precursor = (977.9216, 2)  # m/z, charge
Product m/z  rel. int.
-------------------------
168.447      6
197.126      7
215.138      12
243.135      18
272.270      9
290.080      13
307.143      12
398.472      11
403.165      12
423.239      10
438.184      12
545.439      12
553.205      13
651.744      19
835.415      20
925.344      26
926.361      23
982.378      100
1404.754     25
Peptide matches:
1) LESQC[Carbamidomethyl]ELLGPGMSDMC[Carbamidomethyl]K (confidence 90%)
Chemical formula: C78H131N21O29S4 | Share of listed intensity explained: 61% | Backbone bonds with an ion: 6 of 16 | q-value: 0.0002 | Residues the ladder does not order: L1-E2, S3-L8, P10-S13, C16-K17
Annotated peaks: 982.378 is y(9)+, 925.344 is y(8)+, 243.135 is b(2)+, 290.080 is int(C[Carbamidomethyl]E), 553.205 is y(4)+, 403.165 is int(C[Carbamidomethyl]EL), 307.143 is y(2)+, 438.184 is y(3)+, 215.138 is a(2)+

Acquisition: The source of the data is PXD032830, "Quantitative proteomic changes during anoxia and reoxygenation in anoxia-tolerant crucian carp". Sample conditions: organism: Carassius carassius. Enzyme: trypsin. Instrument of acquisition: Q Exactive.